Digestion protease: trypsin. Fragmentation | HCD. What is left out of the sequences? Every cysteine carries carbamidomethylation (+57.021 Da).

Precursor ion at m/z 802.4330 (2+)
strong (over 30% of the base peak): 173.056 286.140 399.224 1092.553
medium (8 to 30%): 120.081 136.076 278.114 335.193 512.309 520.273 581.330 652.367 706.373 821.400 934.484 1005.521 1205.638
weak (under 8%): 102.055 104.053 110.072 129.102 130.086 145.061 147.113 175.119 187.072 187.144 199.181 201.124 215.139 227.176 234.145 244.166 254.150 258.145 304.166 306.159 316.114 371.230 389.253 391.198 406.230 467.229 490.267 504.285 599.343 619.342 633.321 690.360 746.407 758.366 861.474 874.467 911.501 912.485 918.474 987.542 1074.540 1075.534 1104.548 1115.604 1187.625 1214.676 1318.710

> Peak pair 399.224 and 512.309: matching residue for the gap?
The gap equals 113.085 and corresponds to leucine or isoleucine (L/I), which has a residue mass of 113.084.

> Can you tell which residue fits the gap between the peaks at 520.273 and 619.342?
Spacing 99.069 -> valine (V), residue mass 99.068.

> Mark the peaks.
286.140 [b2]; 399.224 [b3]; 1092.553 [y11]; 173.056 [b1]; 934.484 [y9]; 821.400 [y8]; 512.309 [b4]; 1205.638 [y12]; 1005.521 [y10]; 706.373 [y7]; 520.273 [y5]; 581.330 [b5-18]; 652.367 [b6-18]; 335.193 [y3]; 371.230 [a3]; 258.145 [a2]; 129.102 [y1-18]; 234.145 [y2]; 102.055 [E immonium]; 199.181 [int LL-28]; 227.176 [int LL]; 406.230 [y4]; 145.061 [a1]; 619.342 [y6]; 147.113 [y1]; 599.343 [b5]; 1075.534 [y11-17]; 1074.540 [y11-18]; 130.086 [y1-17]; 1187.625 [y12-18]; 201.124 [int LS]; 1318.710 [y13]

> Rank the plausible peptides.
(carb)-ELLLSAIDSVNATSK
Match probability: 0.99

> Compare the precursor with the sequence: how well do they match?
Calculated m/z 802.4305 implies an error of +3.1 ppm.